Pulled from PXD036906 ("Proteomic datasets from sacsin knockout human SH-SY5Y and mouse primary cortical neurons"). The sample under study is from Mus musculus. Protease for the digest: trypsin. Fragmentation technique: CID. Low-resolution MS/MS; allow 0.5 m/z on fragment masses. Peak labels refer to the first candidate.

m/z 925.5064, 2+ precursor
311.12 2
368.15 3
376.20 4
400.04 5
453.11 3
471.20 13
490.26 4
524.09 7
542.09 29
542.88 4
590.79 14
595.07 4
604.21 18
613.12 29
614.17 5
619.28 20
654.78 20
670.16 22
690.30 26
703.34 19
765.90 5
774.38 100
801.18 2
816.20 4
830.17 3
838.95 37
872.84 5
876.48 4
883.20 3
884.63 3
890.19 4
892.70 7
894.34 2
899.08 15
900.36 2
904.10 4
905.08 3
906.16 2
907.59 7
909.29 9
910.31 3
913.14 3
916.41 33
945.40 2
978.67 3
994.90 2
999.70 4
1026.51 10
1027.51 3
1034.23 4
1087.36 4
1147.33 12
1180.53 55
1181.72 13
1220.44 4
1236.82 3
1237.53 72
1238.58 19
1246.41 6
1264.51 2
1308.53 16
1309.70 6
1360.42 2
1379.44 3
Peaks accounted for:
  376.20 y1 +K[TMT6plex]
  490.26 y2 +N
  604.21 y3 +N
  703.34 y4 +V
  816.20 y5 +I
  1026.51 y7 +PL
  1180.53 y9 +PG
  590.79 y9++
  1237.53 y10 +G
  619.28 y10++
  1308.53 y11 +A
  654.78 y11++
  690.30 y12++ +A
  774.38 y14++ +PA
  838.95 y15++ +E
  400.04 b3 +[Acetyl]-MEP
  471.20 b4 +A
  542.09 b5 +A
  613.12 b6 +A
  670.16 b7 +G
  1034.23 b11
  1147.33 b12 +I
  1246.41 b13 +V
  1360.42 b14 +N
  453.11 b4-H2O
  524.09 b5-H2O
  595.07 b6-H2O
  916.41 prec-H2O++
  614.17 b6 isotope
  1027.51 y7 isotope
  1181.72 y9 isotope
  1238.58 y10 isotope
  1309.70 y11 isotope
Candidate: [Acetyl]-MEPAAAGPGPLIVNNK[TMT6plex]
Estimated confidence: 99%
Alternatives: n/a
Theoretical neutral mass: 1848.9971 Da
Explained intensity: 84%
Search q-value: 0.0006
Protein match: Striatin-interacting protein 1 (Strip1, Q8C079)
Protein positions: 1-16
Taxon: Mus musculus
Measured neutral mass: 1848.998 Da